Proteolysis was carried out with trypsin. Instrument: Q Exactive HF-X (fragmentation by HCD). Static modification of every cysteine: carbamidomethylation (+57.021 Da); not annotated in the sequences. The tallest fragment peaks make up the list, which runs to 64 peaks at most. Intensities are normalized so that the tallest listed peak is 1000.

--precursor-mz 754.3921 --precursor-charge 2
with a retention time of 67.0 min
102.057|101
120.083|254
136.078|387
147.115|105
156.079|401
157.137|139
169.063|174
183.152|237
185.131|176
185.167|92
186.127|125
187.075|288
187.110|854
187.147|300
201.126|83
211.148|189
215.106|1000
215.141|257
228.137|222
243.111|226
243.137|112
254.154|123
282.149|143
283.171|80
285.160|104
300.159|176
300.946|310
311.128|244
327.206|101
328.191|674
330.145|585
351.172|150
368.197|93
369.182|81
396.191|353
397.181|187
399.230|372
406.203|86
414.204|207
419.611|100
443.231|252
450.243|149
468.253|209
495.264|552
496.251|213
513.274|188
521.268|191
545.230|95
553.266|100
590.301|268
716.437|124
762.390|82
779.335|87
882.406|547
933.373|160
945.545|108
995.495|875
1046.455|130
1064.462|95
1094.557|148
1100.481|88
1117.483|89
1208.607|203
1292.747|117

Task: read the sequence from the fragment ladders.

Precursor at m/z 754.3921 and 2+, hence neutral mass 1506.770 Da.

The y series is read from the C-terminus and starts from water plus a proton (19.018):
y1 156.079: +137.061 = H
y2 243.111: +87.032 = S
y3 330.145: +87.034 = S
y4 443.231: +113.086 = L/I
y5 590.301: +147.070 = F
y7 882.406: +292.105 = a mass that would fit E + Y
y8 995.495: +113.089 = L/I
y9 1094.557: +99.062 = V
y10 1208.607: +114.050 = N
MH+ - last y ion: 299.17 = a mass that would fit L/I + W

The b series goes from the N-terminus, and its starting value is a proton (1.007):
b ion 187.075: +186.068 = a mass that would fit W, or A + D, or E + G
b ion 300.159: +113.084 = L/I
b ion 414.204: +114.045 = N
b ion 513.274: +99.070 = V

These singly charged ions give only part of the sequence: [186.068 Da]LNVL[292.105 Da]FLSSH. Read L as L or I.

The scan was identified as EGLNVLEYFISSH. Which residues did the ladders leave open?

EG accounts for the 186.068 gap (calc. 186.064).
EY accounts for the 292.105 gap (calc. 292.106).
Total: 1506.735 Da calculated, 1506.770 Da from the precursor.

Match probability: 90%
Peak assignments:
m/z 995.495: y8
m/z 330.145: y3
m/z 495.264: b5-H2O
m/z 882.406: y7
m/z 156.079: y1
m/z 136.078: imm(Y)
m/z 396.191: b4-H2O
m/z 187.075: b2
m/z 590.301: y5
m/z 215.141: int. LE-CO
m/z 120.083: imm(F)
m/z 443.231: y4
m/z 243.111: y2
m/z 228.137: int. LN
m/z 496.251: b5-NH3
m/z 414.204: b4
m/z 1208.607: y10
m/z 513.274: b5
m/z 397.181: b4-NH3
m/z 300.159: b3
m/z 169.063: b2-H2O
m/z 1094.557: y9
m/z 282.149: b3-H2O
m/z 243.137: int. LE
m/z 285.160: int. GLN
m/z 327.206: int. LNV
m/z 102.057: a1
m/z 406.203: int. LEY
m/z 201.126: int. IS